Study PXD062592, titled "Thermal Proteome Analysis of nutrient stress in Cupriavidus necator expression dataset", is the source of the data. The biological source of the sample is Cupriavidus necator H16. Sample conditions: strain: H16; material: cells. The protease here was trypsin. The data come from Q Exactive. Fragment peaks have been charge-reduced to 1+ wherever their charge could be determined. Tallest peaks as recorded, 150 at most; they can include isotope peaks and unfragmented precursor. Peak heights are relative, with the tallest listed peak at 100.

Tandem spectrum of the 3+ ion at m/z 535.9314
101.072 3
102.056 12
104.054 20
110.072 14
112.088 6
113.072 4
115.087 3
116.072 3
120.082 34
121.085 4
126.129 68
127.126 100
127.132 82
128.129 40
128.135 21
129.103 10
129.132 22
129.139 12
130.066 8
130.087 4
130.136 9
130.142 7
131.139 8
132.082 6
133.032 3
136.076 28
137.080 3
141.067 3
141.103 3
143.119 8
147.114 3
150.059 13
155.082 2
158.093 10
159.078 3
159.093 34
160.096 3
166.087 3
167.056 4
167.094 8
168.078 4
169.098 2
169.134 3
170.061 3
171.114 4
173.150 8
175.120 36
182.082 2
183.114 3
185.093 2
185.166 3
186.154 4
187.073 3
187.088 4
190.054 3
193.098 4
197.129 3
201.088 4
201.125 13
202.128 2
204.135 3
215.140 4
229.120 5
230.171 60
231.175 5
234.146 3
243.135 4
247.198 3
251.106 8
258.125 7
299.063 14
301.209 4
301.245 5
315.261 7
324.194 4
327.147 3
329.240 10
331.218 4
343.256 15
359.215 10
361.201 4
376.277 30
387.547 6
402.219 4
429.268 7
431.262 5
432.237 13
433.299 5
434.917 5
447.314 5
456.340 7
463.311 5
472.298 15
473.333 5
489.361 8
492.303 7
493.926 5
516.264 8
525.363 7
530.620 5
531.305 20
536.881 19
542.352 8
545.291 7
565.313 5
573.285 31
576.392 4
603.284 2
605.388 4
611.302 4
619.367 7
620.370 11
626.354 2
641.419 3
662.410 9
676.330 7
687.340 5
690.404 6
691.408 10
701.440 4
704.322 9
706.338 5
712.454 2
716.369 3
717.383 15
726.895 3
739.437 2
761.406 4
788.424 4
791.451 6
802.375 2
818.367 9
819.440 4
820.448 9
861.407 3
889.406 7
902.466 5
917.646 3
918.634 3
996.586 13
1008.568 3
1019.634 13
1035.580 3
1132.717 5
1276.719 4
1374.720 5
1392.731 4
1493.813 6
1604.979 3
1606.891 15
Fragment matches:
y1 175.120
y2 361.201
y3 432.237
y4 531.305
y5 717.383
y6 788.424
y7 902.466
b2 402.219
b3 516.264
b4 573.285
b5 704.322
b6 818.367
b7 889.406
y1-NH3 158.093
a4 545.291
a5 676.330
a7 861.407
Imm-M 104.054
Imm-R-NH3 112.088
Imm-W 159.093
intact tag 230.171
reporter ion 126.129
reporter ion 127.126
reporter ion 127.132
reporter ion 128.129
reporter ion 128.135
reporter ion 129.132
reporter ion 129.139
reporter ion 130.136
reporter ion 130.142
reporter ion 131.139
Imm-W isotope 160.096
intact tag isotope 231.175
Assignment: [TMT6plex]-DGNGMNAWVAWR
Estimated confidence: 99%
Modifications: a TMT 6/10/11-plex tag on the N-terminus
Formula: C68[13C]4H105N20[15N]O19S
Theoretical neutral mass: 1604.7721 Da
Precursor error: +0.2 ppm
Taxon: Gallus gallus
Termini: one end was not made by the enzyme
Order not shown by the fragments: D1-G2